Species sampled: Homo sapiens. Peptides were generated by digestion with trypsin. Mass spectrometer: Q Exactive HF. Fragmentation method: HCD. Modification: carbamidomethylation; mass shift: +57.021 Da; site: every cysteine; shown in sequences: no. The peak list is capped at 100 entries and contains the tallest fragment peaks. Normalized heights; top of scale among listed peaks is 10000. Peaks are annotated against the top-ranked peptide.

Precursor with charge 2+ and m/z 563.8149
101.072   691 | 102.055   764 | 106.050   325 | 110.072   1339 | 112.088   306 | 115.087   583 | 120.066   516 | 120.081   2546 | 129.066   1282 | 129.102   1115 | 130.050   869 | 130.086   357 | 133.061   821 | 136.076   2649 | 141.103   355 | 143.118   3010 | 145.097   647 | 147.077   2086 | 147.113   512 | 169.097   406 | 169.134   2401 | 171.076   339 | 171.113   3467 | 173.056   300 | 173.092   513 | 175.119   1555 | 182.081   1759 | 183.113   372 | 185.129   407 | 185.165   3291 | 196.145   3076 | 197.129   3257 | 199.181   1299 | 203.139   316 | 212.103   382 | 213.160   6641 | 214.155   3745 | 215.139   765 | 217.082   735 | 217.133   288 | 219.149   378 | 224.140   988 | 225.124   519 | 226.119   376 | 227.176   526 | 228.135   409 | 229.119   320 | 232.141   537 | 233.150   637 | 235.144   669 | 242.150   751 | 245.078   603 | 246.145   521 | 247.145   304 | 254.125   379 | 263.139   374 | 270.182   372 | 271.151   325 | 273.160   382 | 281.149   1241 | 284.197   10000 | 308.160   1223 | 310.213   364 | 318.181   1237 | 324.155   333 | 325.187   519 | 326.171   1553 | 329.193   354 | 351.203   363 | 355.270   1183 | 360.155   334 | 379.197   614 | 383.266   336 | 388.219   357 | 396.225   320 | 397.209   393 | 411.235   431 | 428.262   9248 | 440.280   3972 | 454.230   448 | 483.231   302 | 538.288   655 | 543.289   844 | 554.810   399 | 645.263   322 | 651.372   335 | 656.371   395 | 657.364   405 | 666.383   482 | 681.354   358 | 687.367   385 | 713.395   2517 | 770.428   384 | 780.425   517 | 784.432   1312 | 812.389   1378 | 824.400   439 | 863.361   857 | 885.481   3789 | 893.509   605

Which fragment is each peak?
* 175.119 = y1 +R
* 232.141 = y2 +G
* 428.262 = y4 +PV
* 543.289 = y5 +D
* 656.371 = y6 +L
* 713.395 = y7 +G
* 784.432 = y8 +A
* 885.481 = y9 +T
* 242.150 = b2 +QI
* 411.235 = y4-NH3
* 263.139 = y5-H2O 2+
* 224.140 = b2-H2O
* 225.124 = b2-NH3
* 325.187 = b3-H2O
* 326.171 = b3-NH3
* 396.225 = b4-H2O
* 397.209 = b4-NH3
* 454.230 = b5-NH3
* 681.354 = b7-H2O
* 101.072 = a1
* 214.155 = a2
* 554.810 = precursor-H2O 2+
* 112.088 = R-NH3 immonium

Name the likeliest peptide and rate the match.
QITAGLDPVGR
Conf.: almost certain, 99%

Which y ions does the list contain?
y1, y2, y4, y5, y6, y7, y8 and y9.

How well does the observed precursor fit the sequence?
Expected m/z 563.8144; deviation +0.9 ppm.

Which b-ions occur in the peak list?
b2.